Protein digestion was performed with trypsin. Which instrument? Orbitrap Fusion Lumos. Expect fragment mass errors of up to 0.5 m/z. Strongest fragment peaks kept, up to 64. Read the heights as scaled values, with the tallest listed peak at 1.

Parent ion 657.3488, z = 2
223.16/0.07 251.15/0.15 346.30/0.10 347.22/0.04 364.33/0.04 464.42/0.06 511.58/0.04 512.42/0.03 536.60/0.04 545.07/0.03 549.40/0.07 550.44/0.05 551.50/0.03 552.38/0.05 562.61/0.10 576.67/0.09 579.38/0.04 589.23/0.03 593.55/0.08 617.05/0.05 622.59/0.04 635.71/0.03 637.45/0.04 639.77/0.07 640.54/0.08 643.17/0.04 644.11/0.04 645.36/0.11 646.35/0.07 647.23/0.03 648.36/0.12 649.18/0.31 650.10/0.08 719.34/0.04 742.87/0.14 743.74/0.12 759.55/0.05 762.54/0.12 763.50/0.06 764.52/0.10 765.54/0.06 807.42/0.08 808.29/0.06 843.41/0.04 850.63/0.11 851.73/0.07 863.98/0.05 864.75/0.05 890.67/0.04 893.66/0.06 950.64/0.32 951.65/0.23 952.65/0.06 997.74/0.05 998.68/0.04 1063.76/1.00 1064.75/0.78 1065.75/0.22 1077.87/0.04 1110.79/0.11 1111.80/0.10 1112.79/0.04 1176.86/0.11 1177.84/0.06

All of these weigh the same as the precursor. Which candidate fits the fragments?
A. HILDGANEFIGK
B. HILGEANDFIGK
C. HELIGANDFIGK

B; HILGEANDFIGK. Ion matches (b and y): 12 for A, 15 for B and 10 for C.

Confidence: 0.98
Explained peaks:
y10	1063.76
y10+i	1064.75
y9	950.64
y9+i	951.65
b2	251.15
prec-H2O^2	648.36
b10	1110.79
b8	850.63
y11	1176.86
b3-H2O	346.30
y7	764.52
b10+i	1111.80
a6	593.55
b8+i	851.73
y11+i	1177.84
y4	464.42
y8	893.66
y7+i	765.54
b5	550.44
b9	997.74
b3	364.33
y5	579.38